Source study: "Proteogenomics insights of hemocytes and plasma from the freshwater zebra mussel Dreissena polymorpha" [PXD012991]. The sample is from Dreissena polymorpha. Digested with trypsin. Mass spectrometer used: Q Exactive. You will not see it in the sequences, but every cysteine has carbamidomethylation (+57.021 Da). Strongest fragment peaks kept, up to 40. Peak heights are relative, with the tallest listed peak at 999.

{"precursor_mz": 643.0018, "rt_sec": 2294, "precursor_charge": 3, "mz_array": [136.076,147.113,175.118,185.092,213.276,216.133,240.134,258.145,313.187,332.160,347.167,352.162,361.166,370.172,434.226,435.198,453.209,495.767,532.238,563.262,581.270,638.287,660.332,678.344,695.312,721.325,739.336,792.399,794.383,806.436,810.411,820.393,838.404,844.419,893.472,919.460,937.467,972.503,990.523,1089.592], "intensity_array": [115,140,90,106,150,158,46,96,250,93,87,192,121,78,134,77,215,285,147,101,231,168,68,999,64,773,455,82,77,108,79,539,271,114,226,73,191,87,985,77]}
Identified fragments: 147.113 y1; 434.226 y4; 678.344 y6; 806.436 y7; 893.472 y8; 990.523 y9; 495.767 y9^2; 1089.592 y10; 352.162 b3; 453.209 b4; 581.270 b5; 638.287 b6; 739.336 b7; 370.172 b7^2; 838.404 b8; 937.467 b9; 258.145 y2-18; 660.332 y6-18; 435.198 b4-18; 563.262 b5-18; 721.325 b7-18; 361.166 b7-18^2; 820.393 b8-18; 919.460 b9-18; 810.411 a8; 185.092 PS internal; 216.133 SK internal; 313.187 PSK internal; 332.160 PFS internal; 532.238 PFSAE internal
Ranked matches:
* [Acetyl]-ATHTQGTVVPSKPFSAEK	very strong, 99%
PTMs: acetylation on the N-terminus | Chemical formula: C85H135N23O28 | Mass error: -0.6 ppm